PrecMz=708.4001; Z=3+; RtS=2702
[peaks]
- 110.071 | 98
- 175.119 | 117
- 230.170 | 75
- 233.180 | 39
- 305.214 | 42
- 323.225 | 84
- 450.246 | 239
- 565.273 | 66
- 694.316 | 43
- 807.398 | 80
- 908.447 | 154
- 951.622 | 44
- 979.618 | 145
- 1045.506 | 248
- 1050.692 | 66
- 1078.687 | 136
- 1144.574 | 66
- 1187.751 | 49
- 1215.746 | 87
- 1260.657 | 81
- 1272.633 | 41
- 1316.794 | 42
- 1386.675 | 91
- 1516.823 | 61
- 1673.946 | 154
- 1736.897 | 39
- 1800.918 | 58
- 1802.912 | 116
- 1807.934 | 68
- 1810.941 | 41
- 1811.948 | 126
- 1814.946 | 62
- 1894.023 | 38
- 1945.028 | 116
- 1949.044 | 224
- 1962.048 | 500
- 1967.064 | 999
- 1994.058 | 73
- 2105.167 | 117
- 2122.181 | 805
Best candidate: (tmtpro)-K(tmtpro)NQVHTLEDFQR
Confidence in the match: very strong
Molecular formula: C81[13C]14H153N23[15N]4O27
Precursor error: +0.2 ppm
Intensity explained: 35%
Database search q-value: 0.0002
Source protein: 3-hydroxyacyl-CoA dehydrogenase type-2 (Hsd17b10, O70351)
Organism: Rattus norvegicus
Neutral mass: 2122.178 Da
Order not shown by the fragments: F10-Q11
Peak labels: 1045.506 is y8+ | 450.246 is y3+ | 908.447 is y7+ | 1673.946 is b9+ | 979.618 is b3+ | 1078.687 is b4+ | 175.119 is y1+ | 110.071 is imm(H) | 1386.675 is y11+ | 1215.746 is b5+ | 807.398 is y6+ | 565.273 is y4+ | 1050.692 is a4+ | 1144.574 is y9+ | 1187.751 is a5+ | 951.622 is a3+ | 694.316 is y5+ | 305.214 is whole tag | 1316.794 is b6+ | 1272.633 is y10+

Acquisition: The sample is from Rattus norvegicus. Conditions of this sample: material: hippocampus; time: young adult (8 weeks old at start); tmt mix: ethanol gavage and water gavage rats; fraction: 6. Proteolysis: trypsin. Data were collected on Q Exactive HF.